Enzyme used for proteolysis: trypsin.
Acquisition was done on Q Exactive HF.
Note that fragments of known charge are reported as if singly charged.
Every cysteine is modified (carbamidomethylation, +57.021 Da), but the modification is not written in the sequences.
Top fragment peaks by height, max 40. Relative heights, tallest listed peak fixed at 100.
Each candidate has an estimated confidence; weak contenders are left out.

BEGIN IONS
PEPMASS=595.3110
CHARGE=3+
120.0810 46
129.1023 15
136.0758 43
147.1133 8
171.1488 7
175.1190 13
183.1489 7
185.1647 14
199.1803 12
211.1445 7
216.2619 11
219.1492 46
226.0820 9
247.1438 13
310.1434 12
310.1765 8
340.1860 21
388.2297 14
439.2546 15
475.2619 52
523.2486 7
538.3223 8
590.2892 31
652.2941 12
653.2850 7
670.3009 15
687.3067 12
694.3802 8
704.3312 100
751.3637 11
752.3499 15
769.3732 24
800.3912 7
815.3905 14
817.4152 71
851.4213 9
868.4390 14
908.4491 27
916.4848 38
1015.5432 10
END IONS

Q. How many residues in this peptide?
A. 17 residues long.

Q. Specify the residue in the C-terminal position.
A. R = arginine.

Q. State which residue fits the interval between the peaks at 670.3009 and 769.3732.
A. The gap amounts to 99.0723; the matching residue is valine (V) at residue mass 99.0684.

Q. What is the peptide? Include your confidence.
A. ENSPLEVVVINDSGGVR (confidence 0.99)

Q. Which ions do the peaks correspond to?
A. y1 +R at 175.1190, y4 +GGV at 388.2297, y5 +S at 475.2619, y6 +D at 590.2892, y7 +N at 704.3312, y8 +I at 817.4152, y9 +V at 916.4848, y10 +V at 1015.5432, b6 at 670.3009, b7 +V at 769.3732, b8 +V at 868.4390, y7-17 at 687.3067, y8-17 at 800.3912, b2-18 at 226.0820, b5-18 at 523.2486, b6-18 at 652.2941, b7-18 at 751.3637, b7-17 at 752.3499, b8-17 at 851.4213, PL-28 internal at 183.1489, PL internal at 211.1445, PLE internal at 340.1860, PLEV internal at 439.2546, PLEVV internal at 538.3223

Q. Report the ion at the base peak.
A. The peak at m/z 704.3312 is assigned to y7, which represents the last 7 residues (NDSGGVR), charge 1+.

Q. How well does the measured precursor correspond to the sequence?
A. Calculation gives m/z 595.3110, hence an error of 0.0 ppm.